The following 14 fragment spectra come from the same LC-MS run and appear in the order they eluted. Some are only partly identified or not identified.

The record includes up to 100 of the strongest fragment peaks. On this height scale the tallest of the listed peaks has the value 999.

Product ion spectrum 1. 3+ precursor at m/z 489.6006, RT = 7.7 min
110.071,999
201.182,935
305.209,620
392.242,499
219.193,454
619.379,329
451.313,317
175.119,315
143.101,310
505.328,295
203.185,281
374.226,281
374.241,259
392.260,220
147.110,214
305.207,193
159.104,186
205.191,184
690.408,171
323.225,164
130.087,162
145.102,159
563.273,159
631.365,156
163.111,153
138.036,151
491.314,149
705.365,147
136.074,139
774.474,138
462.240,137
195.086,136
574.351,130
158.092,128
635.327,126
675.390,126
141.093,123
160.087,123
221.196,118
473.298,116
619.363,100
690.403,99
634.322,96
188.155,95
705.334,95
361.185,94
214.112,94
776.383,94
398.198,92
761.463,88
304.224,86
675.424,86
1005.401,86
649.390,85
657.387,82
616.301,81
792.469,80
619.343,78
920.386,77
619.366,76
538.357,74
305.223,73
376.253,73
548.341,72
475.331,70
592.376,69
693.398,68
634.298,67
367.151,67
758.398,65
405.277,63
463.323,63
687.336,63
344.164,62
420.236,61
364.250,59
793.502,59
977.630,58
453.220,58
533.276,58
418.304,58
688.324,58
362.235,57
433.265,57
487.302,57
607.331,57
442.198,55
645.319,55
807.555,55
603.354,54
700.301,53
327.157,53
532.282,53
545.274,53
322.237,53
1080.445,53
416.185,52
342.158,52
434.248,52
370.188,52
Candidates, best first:
1) (itraq8)-SLNAAAATTADR as its M+1 isotope (almost certain)
Elemental formula: C53[13C]7H104N19[15N]O22
Calculated mass: 1464.7839 Da
Assignments:
* 158.092 = y1-17
* 175.119 = y1
* 361.185 = y3
* 364.250 = a1
* 392.242 = b1
* 505.328 = b2
* 545.274 = y5-18
* 563.273 = y5
* 616.301 = y6-18
* 619.366 = b3
* 634.322 = y6
* 635.327 = y6 M+1
* 687.336 = y7-18
* 688.324 = y7-17
* 690.408 = b4
* 705.365 = y7
* 776.383 = y8

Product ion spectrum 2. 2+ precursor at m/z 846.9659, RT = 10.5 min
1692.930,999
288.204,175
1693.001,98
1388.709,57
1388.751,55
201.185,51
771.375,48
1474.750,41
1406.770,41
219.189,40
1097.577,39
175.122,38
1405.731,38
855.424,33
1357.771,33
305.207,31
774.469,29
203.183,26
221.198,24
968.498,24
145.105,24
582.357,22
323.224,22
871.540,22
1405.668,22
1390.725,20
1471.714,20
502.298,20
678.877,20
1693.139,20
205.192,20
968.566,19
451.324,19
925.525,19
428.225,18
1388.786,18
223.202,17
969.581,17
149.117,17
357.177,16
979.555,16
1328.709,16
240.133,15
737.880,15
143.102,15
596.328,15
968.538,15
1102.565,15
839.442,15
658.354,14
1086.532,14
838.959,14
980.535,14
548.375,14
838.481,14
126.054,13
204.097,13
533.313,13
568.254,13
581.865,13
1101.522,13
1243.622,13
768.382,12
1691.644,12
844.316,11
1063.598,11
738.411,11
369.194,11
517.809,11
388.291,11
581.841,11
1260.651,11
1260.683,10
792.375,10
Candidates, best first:
1) K(itraq8)YELSHEVDLR (about even)
2) (itraq8)-KYELSHEVDLR (less likely)
Assignments (top candidate):
* 175.122 = y1
* 288.204 = y2
* 428.225 = y7^2
* 502.298 = y4
* 596.328 = b7^2
* 855.424 = y7
* 925.525 = b5
* 968.498 = y8
* 1097.577 = y9
* 1388.709 = b9-17
* 1405.731 = b9
* 1692.930 = prec

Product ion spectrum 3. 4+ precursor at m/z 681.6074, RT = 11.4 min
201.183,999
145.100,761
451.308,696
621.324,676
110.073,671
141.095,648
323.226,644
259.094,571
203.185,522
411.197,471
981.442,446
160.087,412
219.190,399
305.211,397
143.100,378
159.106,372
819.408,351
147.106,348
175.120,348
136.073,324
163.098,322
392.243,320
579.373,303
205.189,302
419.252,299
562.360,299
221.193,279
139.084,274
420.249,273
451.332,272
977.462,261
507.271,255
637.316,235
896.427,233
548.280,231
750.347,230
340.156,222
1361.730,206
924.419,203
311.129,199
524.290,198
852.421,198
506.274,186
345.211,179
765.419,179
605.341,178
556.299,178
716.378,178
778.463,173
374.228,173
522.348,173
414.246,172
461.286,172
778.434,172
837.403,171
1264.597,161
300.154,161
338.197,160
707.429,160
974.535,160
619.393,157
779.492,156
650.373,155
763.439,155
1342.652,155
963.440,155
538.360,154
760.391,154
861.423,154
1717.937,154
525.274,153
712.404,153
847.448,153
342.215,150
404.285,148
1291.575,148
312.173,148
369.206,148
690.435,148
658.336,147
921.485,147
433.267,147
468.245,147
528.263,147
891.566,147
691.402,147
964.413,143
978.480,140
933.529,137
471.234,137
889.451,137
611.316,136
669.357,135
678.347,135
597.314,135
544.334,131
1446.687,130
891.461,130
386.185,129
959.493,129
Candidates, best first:
1) (itraq8)-SN(deam)NESSGPSGSLPQNAIAQQK(itraq8) (highly likely)
2) (itraq8)-SNN(deam)ESSGPSGSLPQNAIAQQK(itraq8) (less likely)
Elemental formula: C99[13C]14H187N33[15N]2O42
Calculated mass: 2722.3983 Da
Mass error: +0.8 ppm
Assignments (top candidate):
* 305.211 = whole tag
* 392.243 = b1
* 507.271 = b2
* 562.360 = y2-17
* 579.373 = y2
* 621.324 = b3
* 707.429 = y3
* 750.347 = b4
* 778.463 = y4
* 837.403 = b5
* 891.566 = y5
* 896.427 = a6
* 924.419 = b6
* 963.440 = b7-18
* 964.413 = b7-17
* 981.442 = b7
* 1291.575 = b11-18

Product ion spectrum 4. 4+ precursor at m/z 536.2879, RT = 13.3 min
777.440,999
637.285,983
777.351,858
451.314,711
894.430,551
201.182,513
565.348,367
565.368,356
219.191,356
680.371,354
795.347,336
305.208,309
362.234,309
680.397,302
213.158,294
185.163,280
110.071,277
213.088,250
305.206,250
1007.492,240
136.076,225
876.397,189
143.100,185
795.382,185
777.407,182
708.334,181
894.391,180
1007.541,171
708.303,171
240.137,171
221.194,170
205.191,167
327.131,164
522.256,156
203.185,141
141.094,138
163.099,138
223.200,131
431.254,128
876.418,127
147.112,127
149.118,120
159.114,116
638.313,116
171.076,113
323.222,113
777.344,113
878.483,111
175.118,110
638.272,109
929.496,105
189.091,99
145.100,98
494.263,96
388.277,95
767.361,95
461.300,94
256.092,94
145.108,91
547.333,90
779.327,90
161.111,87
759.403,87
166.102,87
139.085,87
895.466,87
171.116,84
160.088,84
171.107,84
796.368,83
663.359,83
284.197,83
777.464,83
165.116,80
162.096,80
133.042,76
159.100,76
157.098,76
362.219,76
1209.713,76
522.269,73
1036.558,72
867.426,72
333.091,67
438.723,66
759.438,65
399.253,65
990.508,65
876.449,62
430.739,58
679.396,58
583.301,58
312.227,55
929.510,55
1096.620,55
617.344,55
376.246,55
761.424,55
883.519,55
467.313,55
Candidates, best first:
1) (itraq8)-GC(cam)DASVLVASTPN(deam)NK(itraq8) (highly likely)
Elemental formula: C76[13C]14H152N24[15N]2O31S
Calculated mass: 2141.1248 Da
Mass error: -1.1 ppm
Assignments:
* 133.042 = Imm-C(cam)
* 284.197 = int LVA
* 312.227 = int VLV
* 327.131 = int PN(deam)N
* 362.234 = b1
* 430.739 = y5-18^2
* 451.314 = y1
* 494.263 = a2
* 522.269 = b2
* 565.368 = y2
* 637.285 = b3
* 663.359 = y3-17
* 680.397 = y3
* 708.334 = b4
* 767.361 = a5
* 777.351 = b5-18
* 777.440 = y4
* 795.347 = b5
* 876.418 = b6-18
* 878.483 = y5
* 894.430 = b6
* 1036.558 = y7

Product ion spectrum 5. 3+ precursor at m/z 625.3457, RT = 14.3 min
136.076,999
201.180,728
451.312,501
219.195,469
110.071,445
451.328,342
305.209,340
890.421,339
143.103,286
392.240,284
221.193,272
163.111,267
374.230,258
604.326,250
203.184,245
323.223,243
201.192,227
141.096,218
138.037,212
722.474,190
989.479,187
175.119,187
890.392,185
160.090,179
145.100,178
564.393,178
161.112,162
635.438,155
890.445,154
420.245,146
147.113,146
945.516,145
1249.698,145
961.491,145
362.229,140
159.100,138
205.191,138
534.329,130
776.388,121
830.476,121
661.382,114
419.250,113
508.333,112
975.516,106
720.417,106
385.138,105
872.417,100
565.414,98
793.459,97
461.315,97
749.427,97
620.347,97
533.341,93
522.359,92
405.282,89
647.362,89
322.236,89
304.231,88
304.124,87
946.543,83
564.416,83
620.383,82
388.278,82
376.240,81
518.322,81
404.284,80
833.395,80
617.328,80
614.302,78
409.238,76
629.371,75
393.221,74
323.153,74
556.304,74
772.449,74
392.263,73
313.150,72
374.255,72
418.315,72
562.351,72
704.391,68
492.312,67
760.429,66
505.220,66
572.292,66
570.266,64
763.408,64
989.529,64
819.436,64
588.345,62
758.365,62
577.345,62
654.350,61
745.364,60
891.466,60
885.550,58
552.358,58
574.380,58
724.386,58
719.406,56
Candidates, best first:
1) (itraq8)-SPDGN(deam)GGVYSALK(itraq8) (highly likely)
Elemental formula: C68[13C]14H132N20[15N]2O27
Calculated mass: 1873.0043 Da
Mass error: +5.9 ppm
Assignments:
* 136.076 = Imm-Y
* 385.138 = int PDGN(deam)
* 392.240 = b1
* 451.312 = y1
* 564.393 = y2
* 604.326 = b3
* 635.438 = y3
* 722.474 = y4
* 758.365 = b5-18
* 776.388 = b5
* 833.395 = b6
* 872.417 = b7-18
* 885.550 = y5
* 890.421 = b7
* 961.491 = a8
* 989.479 = b8

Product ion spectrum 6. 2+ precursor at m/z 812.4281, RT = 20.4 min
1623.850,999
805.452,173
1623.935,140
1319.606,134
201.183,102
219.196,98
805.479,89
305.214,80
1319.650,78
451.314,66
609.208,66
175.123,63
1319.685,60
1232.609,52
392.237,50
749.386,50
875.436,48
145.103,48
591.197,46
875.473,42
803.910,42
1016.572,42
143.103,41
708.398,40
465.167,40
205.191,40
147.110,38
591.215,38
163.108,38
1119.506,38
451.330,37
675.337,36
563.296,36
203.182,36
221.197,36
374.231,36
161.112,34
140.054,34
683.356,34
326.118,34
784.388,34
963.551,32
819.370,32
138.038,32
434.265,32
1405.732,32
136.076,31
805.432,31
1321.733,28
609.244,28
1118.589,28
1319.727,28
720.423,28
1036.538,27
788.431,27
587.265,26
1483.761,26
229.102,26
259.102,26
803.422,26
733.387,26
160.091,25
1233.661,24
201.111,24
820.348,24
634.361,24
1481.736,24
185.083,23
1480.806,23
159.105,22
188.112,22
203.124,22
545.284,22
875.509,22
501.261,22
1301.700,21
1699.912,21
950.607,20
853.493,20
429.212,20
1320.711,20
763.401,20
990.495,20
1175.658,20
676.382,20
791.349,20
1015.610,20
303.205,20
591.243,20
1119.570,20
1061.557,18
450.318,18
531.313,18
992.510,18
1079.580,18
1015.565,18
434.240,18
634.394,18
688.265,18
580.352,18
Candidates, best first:
1) (itraq8)-SLEN(deam)SLSAAAAER (more likely than not)
Assignments:
* 392.237 = b1
* 429.212 = y4-17
* 634.361 = b3
* 675.337 = y7
* 749.386 = b4
* 788.431 = y8
* 803.422 = prec-18^2
* 803.910 = prec-17^2
* 875.473 = y9
* 990.495 = y10
* 1036.538 = b7
* 1119.506 = y11
* 1232.609 = y12
* 1320.711 = b11

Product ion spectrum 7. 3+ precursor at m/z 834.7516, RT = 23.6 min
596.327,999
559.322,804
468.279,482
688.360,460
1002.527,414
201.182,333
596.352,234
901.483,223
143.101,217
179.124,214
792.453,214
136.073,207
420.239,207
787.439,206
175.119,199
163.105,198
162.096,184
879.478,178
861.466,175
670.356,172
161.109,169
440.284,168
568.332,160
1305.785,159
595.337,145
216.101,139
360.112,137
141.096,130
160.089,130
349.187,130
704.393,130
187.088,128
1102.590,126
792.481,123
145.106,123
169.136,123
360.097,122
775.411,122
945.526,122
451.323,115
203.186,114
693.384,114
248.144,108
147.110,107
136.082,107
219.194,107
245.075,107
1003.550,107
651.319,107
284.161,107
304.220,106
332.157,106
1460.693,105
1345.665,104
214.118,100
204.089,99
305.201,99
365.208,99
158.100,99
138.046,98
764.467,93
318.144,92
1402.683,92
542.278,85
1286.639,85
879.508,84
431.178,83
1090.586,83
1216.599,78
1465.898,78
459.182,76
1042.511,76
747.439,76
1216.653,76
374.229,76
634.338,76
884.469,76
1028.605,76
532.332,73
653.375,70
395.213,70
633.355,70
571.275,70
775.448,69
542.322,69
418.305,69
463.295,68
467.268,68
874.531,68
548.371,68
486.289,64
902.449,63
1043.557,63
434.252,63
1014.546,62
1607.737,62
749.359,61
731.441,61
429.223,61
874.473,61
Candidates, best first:
1) (itraq8)-YQPVSYN(deam)EDVTNVEPLSSR (highly likely)
Elemental formula: C102[13C]7H168N27[15N]O39
Calculated mass: 2501.2229 Da
Mass error: +4.0 ppm
Assignments:
* 136.073 = Imm-Y
* 175.119 = y1
* 214.118 = int NV
* 216.101 = int TN
* 284.161 = int PVS
* 332.157 = y3-17
* 349.187 = y3
* 440.284 = a1
* 468.279 = b1
* 559.322 = y5
* 568.332 = a2
* 596.327 = b2
* 670.356 = y6-18
* 688.360 = y6
* 693.384 = b3
* 764.467 = a4
* 787.439 = y7
* 792.453 = b4
* 861.466 = b5-18
* 879.478 = b5
* 901.483 = y8
* 1002.527 = y9
* 1216.599 = y11
* 1286.639 = b8
* 1345.665 = y12
* 1460.693 = y13

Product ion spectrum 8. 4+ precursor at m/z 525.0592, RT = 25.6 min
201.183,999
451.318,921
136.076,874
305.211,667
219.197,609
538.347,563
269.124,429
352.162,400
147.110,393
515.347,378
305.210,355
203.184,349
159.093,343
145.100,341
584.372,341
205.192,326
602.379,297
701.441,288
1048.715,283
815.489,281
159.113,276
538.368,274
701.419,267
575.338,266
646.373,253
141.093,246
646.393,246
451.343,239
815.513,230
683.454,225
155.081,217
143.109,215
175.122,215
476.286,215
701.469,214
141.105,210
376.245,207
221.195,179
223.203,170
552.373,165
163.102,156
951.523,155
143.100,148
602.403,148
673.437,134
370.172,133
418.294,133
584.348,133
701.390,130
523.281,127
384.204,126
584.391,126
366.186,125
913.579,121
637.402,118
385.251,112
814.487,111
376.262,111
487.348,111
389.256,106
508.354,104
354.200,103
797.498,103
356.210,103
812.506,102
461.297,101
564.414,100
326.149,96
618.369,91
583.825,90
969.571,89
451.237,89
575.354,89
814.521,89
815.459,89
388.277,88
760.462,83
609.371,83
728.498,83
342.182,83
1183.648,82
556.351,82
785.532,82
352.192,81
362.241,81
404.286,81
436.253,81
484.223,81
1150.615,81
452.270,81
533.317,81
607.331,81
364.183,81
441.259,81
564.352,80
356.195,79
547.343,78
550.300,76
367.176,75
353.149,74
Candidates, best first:
1) (itraq8)-PLSVNPGNTVLYSK(itraq8) (almost certain)
Elemental formula: C81[13C]14H157N23[15N]2O27
Calculated mass: 2096.2091 Da
Mass error: -0.7 ppm
Assignments:
* 136.076 = Imm-Y
* 269.124 = int NPG
* 305.211 = whole tag
* 364.183 = int LYS
* 370.172 = int PGNT
* 451.318 = y1
* 487.348 = a2
* 515.347 = b2
* 538.347 = y2
* 584.348 = y8-18^2
* 584.372 = b3-18
* 602.379 = b3
* 701.419 = y3
* 701.441 = b4
* 814.487 = y4
* 815.489 = b5
* 913.579 = y5
* 969.571 = b7

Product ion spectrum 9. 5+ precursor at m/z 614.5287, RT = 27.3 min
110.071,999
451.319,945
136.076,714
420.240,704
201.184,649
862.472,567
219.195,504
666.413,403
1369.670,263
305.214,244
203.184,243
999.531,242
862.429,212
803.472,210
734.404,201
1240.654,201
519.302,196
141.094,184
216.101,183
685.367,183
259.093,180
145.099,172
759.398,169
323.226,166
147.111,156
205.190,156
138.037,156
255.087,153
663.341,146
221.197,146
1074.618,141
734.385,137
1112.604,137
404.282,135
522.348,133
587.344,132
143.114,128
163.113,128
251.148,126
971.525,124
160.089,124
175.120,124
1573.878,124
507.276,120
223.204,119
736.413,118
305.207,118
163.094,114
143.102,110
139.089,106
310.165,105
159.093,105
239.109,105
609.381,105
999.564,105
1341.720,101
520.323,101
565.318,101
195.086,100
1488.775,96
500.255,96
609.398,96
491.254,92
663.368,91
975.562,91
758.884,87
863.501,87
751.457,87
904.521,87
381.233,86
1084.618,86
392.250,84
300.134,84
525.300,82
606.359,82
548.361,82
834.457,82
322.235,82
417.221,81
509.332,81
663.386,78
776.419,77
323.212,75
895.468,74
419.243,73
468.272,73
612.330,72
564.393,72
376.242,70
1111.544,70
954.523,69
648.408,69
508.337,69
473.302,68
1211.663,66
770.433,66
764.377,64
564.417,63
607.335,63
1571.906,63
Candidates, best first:
1) (itraq8)-DVSGAQHIQEFYSQVVATHGSAK(itraq8) as its M+1 isotope (almost certain)
Elemental formula: C121[13C]14H211N37[15N]2O42
Calculated mass: 3066.5984 Da
Assignments:
* 110.071 = Imm-H
* 136.076 = Imm-Y
* 251.148 = int HI
* 305.214 = whole tag
* 392.250 = a1
* 420.240 = b1
* 451.319 = y1
* 491.254 = b7-18^2
* 500.255 = b7^2
* 519.302 = b2
* 522.348 = y2
* 587.344 = y9^2
* 609.381 = y3
* 612.330 = b9-17^2
* 648.408 = y4-18
* 663.368 = b4
* 666.413 = y4
* 685.367 = b10^2
* 734.404 = b5
* 758.884 = b11^2
* 776.419 = y12^2
* 803.472 = y5
* 862.472 = b6
* 904.521 = y6
* 971.525 = a7
* 975.562 = y7
* 999.531 = b7
* 1074.618 = y8
* 1112.604 = b8
* 1240.654 = b9

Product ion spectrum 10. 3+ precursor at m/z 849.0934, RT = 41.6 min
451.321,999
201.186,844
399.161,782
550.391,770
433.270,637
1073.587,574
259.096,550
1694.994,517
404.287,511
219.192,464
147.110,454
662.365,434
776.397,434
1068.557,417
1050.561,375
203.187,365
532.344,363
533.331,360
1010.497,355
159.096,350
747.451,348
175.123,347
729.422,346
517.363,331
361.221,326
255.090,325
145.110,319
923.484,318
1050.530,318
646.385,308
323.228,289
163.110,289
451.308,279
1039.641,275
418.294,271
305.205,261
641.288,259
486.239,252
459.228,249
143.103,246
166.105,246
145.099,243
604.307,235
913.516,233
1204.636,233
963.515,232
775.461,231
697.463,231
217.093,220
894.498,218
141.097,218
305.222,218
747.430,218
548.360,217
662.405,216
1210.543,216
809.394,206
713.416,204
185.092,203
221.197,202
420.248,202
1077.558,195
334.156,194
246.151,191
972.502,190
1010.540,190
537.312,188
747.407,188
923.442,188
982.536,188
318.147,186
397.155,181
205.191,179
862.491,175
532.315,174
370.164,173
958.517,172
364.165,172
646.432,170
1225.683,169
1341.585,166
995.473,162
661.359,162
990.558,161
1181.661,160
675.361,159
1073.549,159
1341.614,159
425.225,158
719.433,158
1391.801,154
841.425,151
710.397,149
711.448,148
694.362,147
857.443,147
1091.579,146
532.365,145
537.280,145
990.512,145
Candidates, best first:
1) (itraq8)-VEEISQTIDSESFTAQN(deam)SVR (highly likely)
2) (itraq8)-VEEISQTIDSESFTAQ(deam)NSVR (less likely)
Elemental formula: C100[13C]7H173N28[15N]O42
Calculated mass: 2544.2498 Da
Mass error: +3.4 ppm
Assignments (top candidate):
* 175.123 = y1
* 361.221 = y3
* 404.287 = b1
* 459.228 = y4-17
* 533.331 = b2
* 604.307 = y5
* 662.365 = b3
* 775.461 = b4
* 776.397 = y7
* 862.491 = b5
* 923.442 = y8
* 990.558 = b6
* 1010.497 = y9
* 1073.587 = b7-18
* 1091.579 = b7
* 1341.585 = y12

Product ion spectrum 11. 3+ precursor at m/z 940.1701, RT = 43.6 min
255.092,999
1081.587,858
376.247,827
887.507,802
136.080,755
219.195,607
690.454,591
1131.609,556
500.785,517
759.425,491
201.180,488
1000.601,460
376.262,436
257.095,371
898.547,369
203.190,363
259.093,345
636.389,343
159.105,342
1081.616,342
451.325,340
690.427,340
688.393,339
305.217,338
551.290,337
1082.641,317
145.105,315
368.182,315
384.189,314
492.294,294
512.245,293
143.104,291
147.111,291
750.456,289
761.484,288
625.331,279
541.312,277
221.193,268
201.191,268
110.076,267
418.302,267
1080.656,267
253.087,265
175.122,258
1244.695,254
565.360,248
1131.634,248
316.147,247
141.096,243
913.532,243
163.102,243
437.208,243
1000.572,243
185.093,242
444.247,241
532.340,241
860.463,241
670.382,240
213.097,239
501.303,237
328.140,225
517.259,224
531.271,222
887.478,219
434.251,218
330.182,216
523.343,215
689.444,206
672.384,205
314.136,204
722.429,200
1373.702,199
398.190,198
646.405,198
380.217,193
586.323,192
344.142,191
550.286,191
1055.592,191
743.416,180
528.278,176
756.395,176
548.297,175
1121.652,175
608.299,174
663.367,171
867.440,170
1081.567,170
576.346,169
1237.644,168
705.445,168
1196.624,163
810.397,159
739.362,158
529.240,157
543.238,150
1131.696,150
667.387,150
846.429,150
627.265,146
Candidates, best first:
1) (itraq8)-APSQAQIMLESYIPAYNANK(itraq8) as its M+1 isotope (highly likely)
Elemental formula: C112[13C]14H201N31[15N]2O37S
Calculated mass: 2816.4992 Da
Assignments:
* 376.247 = b1
* 451.325 = y1
* 532.340 = a3
* 565.360 = y2
* 636.389 = y3
* 670.382 = b4-18
* 688.393 = b4
* 759.425 = b5
* 887.478 = b6
* 1000.572 = b7
* 1081.587 = y7
* 1131.609 = b8
* 1244.695 = b9

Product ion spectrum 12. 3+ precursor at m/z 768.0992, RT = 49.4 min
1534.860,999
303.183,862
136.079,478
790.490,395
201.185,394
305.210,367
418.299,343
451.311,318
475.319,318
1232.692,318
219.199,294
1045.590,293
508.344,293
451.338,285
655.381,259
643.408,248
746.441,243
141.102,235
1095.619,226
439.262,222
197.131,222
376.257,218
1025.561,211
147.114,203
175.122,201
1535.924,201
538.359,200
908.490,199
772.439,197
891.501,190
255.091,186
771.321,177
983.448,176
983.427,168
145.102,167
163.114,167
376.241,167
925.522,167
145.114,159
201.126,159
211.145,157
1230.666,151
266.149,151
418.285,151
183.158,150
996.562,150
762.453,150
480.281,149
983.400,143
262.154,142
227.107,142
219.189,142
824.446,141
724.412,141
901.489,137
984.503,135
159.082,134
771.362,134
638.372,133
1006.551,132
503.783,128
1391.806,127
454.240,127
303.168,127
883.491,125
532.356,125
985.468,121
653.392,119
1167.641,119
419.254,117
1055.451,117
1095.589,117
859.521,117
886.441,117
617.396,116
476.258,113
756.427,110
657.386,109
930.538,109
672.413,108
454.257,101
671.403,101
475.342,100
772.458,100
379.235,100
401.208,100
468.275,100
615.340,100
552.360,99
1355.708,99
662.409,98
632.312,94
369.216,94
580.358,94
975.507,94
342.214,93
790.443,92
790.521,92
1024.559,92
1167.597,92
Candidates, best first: none found

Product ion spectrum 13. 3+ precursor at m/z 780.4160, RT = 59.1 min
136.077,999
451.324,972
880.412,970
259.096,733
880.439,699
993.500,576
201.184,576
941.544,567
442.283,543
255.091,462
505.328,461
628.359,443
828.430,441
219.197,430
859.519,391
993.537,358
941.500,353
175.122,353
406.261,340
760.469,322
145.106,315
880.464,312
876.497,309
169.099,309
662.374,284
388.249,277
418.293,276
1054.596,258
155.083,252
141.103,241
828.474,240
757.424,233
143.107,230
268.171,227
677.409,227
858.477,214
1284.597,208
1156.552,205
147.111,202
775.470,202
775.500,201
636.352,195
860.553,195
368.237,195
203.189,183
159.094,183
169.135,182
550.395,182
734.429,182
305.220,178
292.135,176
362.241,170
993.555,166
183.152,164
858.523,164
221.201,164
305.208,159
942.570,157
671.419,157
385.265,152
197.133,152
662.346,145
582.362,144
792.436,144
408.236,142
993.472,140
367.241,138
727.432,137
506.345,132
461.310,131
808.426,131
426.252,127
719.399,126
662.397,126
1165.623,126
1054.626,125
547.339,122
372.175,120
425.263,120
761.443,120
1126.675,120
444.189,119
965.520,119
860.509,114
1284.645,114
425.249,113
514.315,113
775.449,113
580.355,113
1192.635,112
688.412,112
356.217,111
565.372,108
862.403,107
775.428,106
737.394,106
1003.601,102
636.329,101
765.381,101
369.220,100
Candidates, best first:
1) (itraq8)-TTEEDLYQILAEWGPLR as its M+1 isotope (almost certain)
Elemental formula: C99[13C]7H164N25[15N]O33
Calculated mass: 2337.2159 Da
Assignments:
* 136.077 = Imm-Y
* 159.094 = Imm-W
* 175.122 = y1
* 368.237 = y3-17
* 406.261 = b1
* 425.249 = y4-17
* 442.283 = y4
* 444.189 = int AEWG
* 628.359 = y5
* 636.352 = b3
* 737.394 = a4
* 765.381 = b4
* 828.430 = y7
* 862.403 = b5-18
* 880.412 = b5
* 993.500 = b6
* 1054.596 = y9
* 1156.552 = b7
* 1165.623 = y10-17
* 1284.645 = b8

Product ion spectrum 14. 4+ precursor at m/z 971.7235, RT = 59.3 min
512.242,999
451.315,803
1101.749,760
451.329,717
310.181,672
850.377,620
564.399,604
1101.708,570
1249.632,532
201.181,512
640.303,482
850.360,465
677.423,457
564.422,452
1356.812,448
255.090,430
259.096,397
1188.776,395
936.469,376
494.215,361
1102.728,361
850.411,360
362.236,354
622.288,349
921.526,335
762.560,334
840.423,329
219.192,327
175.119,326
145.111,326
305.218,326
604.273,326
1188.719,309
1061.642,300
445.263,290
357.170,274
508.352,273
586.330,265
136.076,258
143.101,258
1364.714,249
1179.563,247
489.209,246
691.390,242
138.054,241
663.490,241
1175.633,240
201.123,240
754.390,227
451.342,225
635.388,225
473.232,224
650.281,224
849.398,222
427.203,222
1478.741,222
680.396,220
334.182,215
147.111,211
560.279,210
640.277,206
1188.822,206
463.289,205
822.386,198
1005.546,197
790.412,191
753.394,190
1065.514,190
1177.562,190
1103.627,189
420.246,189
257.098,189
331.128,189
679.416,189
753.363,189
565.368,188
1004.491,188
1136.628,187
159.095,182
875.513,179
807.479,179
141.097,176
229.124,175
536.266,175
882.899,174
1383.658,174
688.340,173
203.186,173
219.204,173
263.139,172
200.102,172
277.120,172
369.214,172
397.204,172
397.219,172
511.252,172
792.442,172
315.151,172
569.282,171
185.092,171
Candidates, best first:
1) (itraq8)-DN(deam)DAEPTEFEETVAQYVFDLENTNQDLK(itraq8) (more likely than not)
2) (itraq8)-DNDAEPTEFEETVAQYVFDLENTNQDLK(itraq8) as its M+1 isotope (less likely)
Assignments (top candidate):
* 136.076 = Imm-Y
* 420.246 = b1
* 451.315 = y1
* 564.399 = y2
* 622.288 = a3
* 650.281 = b3
* 679.416 = y3
* 807.479 = y4
* 850.377 = b5
* 921.526 = y5
* 1005.546 = y6-17
* 1136.628 = y7

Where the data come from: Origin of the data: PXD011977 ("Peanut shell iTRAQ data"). The sample material stems from Arachis hypogaea. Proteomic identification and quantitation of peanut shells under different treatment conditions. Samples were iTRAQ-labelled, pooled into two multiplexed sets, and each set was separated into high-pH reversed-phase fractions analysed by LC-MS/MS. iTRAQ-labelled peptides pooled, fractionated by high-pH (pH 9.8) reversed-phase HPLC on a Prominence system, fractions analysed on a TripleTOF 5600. Experimental condition: run type: fraction series; material: shell; extract: high-pH reversed-phase peptide fraction; itraq channels: mixed treatment conditions. The digestion used trypsin. The peptides were measured on TripleTOF 5600.